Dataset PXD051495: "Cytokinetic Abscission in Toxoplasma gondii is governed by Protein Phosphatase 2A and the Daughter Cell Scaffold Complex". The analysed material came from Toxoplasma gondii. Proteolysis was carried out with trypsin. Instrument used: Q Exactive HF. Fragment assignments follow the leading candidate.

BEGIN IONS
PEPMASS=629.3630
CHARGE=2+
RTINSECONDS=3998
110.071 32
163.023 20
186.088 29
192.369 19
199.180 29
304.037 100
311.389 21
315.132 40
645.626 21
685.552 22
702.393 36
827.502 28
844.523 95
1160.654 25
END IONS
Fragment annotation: b2 186.088, b3 315.132, y7-NH3 827.502, y7 844.523
What it could be:
* ANEVTLQTLLR | probable
Formula: C54H96N16O18
Error: +2.1 ppm
Bonds covered: 3 of 10
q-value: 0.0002
Source protein: SAG-related sequence SRS19F (SRS19F, A0A125YIZ5)
Neutral mass: 1256.711 Da
Stretches of unproven order: A1-N2, T5-R11